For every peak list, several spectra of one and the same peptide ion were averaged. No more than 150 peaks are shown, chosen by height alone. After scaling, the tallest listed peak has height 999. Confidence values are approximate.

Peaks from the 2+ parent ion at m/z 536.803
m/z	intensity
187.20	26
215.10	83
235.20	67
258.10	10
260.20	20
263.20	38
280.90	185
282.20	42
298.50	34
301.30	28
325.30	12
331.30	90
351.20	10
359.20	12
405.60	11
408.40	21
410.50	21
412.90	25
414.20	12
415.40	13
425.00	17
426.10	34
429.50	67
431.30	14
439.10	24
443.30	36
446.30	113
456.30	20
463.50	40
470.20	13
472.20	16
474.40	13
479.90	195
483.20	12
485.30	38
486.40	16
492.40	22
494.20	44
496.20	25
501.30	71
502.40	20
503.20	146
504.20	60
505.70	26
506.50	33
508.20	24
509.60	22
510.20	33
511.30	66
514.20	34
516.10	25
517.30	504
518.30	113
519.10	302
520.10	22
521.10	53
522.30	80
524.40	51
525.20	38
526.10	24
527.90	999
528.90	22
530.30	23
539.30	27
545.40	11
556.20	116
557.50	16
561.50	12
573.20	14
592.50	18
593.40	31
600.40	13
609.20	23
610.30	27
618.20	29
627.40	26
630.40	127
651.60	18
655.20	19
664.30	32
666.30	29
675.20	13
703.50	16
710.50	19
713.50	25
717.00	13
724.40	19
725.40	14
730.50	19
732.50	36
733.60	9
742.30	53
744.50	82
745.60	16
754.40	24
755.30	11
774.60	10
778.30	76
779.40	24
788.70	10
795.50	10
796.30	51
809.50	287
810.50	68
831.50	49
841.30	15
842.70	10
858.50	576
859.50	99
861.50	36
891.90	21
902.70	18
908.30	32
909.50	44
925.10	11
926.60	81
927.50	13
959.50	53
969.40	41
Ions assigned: a2+ at 187.20, b2+ at 215.10, y2+ at 260.20, a3+ at 301.30, y3+ at 331.30, b4+ at 443.30, y4+ at 446.30, y5+ at 517.30, y5+ isotope at 518.30, p-H2O++ at 527.90, b5-NH3+ at 539.30, b5+ at 556.20, b6-NH3+ at 610.30, b6+ at 627.40, y6+ at 630.40, y7+ at 744.50, y7+ isotope at 745.60, y8+ at 858.50, y8+ isotope at 859.50, b9-NH3+ at 909.50, b9+ at 926.60, b9+ isotope at 927.50, y9+ at 959.50
Proposed sequence: LTNNIADALK (confidence 99%)
Elemental formula: C46H81N13O16
Calculated monoisotopic mass: 1071.5924 Da
Source protein: Putative leucine--tRNA ligase, mitochondrial (SPAC4G8.09, Q09828)
Order not shown by the fragments: none

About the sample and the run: Sampled organism(s): Schizosaccharomyces pombe. Fragmentation technique: CID. Fragment m/z values are accurate only to about 0.5.